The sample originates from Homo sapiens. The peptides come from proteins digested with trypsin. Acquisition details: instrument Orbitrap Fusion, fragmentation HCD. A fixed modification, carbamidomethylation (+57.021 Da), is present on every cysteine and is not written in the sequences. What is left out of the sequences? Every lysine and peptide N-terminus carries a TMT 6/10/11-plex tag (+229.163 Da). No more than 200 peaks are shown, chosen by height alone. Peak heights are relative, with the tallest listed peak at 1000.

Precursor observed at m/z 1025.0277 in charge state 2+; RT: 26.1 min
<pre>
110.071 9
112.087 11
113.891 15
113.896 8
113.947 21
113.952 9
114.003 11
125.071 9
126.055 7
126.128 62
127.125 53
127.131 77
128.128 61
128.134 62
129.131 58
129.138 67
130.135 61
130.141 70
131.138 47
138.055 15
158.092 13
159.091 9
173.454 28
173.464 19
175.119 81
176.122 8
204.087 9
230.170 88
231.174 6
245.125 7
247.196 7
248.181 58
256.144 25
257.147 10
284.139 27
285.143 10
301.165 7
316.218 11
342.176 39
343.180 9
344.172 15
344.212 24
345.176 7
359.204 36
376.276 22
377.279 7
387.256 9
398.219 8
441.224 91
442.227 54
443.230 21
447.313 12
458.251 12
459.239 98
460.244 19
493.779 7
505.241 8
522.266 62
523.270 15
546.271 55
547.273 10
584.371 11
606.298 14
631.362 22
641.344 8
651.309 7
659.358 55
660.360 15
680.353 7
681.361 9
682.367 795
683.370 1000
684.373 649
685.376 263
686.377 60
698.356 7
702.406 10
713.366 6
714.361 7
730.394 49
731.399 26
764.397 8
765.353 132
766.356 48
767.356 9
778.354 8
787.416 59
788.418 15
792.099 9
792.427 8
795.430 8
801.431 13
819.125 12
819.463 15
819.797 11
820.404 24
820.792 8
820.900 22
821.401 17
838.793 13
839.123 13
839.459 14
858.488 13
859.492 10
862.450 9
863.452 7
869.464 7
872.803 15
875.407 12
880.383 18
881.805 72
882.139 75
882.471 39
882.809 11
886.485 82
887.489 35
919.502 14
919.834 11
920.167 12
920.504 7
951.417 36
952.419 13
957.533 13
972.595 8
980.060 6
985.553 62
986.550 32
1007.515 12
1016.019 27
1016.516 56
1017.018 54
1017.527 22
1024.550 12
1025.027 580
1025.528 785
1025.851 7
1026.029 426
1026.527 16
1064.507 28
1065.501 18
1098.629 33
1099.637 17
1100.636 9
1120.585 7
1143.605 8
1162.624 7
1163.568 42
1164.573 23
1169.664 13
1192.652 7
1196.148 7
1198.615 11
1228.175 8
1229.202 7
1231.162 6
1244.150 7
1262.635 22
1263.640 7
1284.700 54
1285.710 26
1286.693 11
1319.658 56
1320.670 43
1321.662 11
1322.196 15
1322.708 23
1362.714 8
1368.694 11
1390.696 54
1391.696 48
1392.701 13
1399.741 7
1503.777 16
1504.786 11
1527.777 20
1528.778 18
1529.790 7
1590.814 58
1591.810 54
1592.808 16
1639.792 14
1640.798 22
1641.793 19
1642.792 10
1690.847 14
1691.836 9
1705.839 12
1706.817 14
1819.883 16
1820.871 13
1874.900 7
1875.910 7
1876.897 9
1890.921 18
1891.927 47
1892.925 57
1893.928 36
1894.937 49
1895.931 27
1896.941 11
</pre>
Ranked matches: {"NDSLAGVVIADNEYPSR": "firm, 99%"}
Mods: only the fixed ones | Formula: C85[13C]4H142N23[15N]O31 | Precursor error: +1.5 ppm | Share of listed intensity explained: 51% | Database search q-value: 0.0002 | Taxon: Homo sapiens
Annotation: 1025.528 = prec++ isotope, 1025.027 = prec++, 1026.029 = prec++ 2nd isotope, 765.353 = y6, 459.239 = b2, 230.170 = tag ion, 886.485 = b7, 175.119 = y1, 127.131 = tag reporter, 130.141 = tag reporter, 129.138 = tag reporter, 126.128 = tag reporter, 522.266 = y4, 128.134 = tag reporter, 985.553 = b8, 128.128 = tag reporter, 130.135 = tag reporter, 787.416 = b6, 1590.814 = y15, 129.131 = tag reporter, 1319.658 = y12, 1016.516 = prec-NH3++, 659.358 = b4, 546.271 = b3, 1390.696 = y13, 1591.810 = y15 isotope, 1017.018 = prec-NH3++ isotope, 1284.700 = b11, 127.125 = tag reporter, 730.394 = b5, 1391.696 = y13 isotope, 766.356 = y6 isotope, 131.138 = tag reporter, 1320.670 = y12 isotope, 1163.568 = y10, 342.176 = y3-NH3, 951.417 = y8, 359.204 = y3, 887.489 = b7 isotope, 1098.629 = b9, 986.550 = b8 isotope, 1064.507 = y9, 1016.019 = prec-H2O++, 1285.710 = b11 isotope, 731.399 = b5 isotope, 344.212 = b1, 1164.573 = y10 isotope, 1017.527 = prec-NH3++ 2nd isotope, 1262.635 = y11, 631.362 = a4, 1527.777 = b13, 460.244 = b2 isotope, 1528.778 = b13 isotope, 880.383 = y7, 1099.637 = b9 isotope, 1026.527 = prec++ 3rd isotope, 1592.808 = y15 2nd isotope, 1503.777 = y14, 660.360 = b4 isotope, 523.270 = y4 isotope, 788.418 = b6 isotope, 1690.847 = b14, 858.488 = a7, 1392.701 = y13 2nd isotope, 952.419 = y8 isotope, 158.092 = y1-NH3, 1169.664 = b10, 1705.839 = y16, 112.087 = imm. R-NH3, 1321.662 = y12 2nd isotope, 1504.786 = y14 isotope, 316.218 = a1, 859.492 = a7 isotope, 547.273 = b3 isotope, 1691.836 = b14 isotope, 343.180 = y3-NH3 isotope, 767.356 = y6 2nd isotope, 1100.636 = b9 2nd isotope, 176.122 = y1 isotope, 505.241 = y4-NH3, 641.344 = b4-H2O, 651.309 = y5, 1263.640 = y11 isotope, 245.125 = y2-NH3, 1529.790 = b13 2nd isotope, 869.464 = b7-NH3, 713.366 = b5-NH3, 231.174 = tag ion isotope